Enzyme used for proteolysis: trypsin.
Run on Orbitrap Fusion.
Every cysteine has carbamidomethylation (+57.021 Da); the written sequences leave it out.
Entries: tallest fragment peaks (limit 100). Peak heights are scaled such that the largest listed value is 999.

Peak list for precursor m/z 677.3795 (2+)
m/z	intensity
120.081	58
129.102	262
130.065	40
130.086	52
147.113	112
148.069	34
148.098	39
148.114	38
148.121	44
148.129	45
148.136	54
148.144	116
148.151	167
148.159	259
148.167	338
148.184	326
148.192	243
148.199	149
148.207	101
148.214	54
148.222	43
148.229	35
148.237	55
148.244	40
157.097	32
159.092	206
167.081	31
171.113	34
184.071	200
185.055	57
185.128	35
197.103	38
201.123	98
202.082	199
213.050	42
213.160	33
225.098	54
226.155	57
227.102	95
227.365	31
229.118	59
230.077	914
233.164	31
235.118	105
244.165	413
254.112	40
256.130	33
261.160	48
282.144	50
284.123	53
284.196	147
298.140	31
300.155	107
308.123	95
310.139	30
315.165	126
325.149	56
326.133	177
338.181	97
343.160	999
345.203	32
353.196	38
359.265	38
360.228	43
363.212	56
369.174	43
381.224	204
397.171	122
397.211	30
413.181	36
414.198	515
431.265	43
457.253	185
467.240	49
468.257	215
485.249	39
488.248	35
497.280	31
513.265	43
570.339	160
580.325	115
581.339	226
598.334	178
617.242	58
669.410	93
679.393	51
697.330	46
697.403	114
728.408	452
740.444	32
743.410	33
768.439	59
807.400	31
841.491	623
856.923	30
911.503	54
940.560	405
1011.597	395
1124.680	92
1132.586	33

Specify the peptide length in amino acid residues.
Length: 12 residues.

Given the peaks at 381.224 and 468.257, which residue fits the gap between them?
The difference is 87.033, which corresponds to serine (S), residue mass 87.032.

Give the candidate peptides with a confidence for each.
NDLAVLFLSHPK
Posterior probability: 99%

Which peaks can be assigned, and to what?
y1 147.113
y2 244.165
y3 381.224
y4 468.257
y5 581.339
y6 728.408
y7 841.491
y8 940.560
y9 1011.597
y10 1124.680
b2 230.077
b3 343.160
b4 414.198
b5 513.265
y1-18 129.102
y1-17 130.086
y2-18 226.155
y3-18 363.212
b2-17 213.050
b3-18 325.149
b3-17 326.133
b4-17 397.171
a2 202.082
a3 315.165
internal AV 171.113
internal LA 185.128
internal SH-28 197.103
internal LS 201.123
internal VL 213.160
internal SH 225.098
internal DL 229.118
internal LF-28 233.164
internal HP 235.118
internal LF 261.160
internal LAV 284.196
internal DLA 300.155
internal LSH 338.181
internal VLF 360.228
internal AVLF 431.265
internal FLSH 485.249
imm F 120.081

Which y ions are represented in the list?
y1, y2, y3, y4, y5, y6, y7, y8, y9 and y10.

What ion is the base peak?
The m/z 343.160 peak is b3, meaning the first 3 residues (NDL), charge 1+.

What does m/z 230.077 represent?
At m/z 230.077: b2, corresponding to the first 2 residues (ND), charge 1+.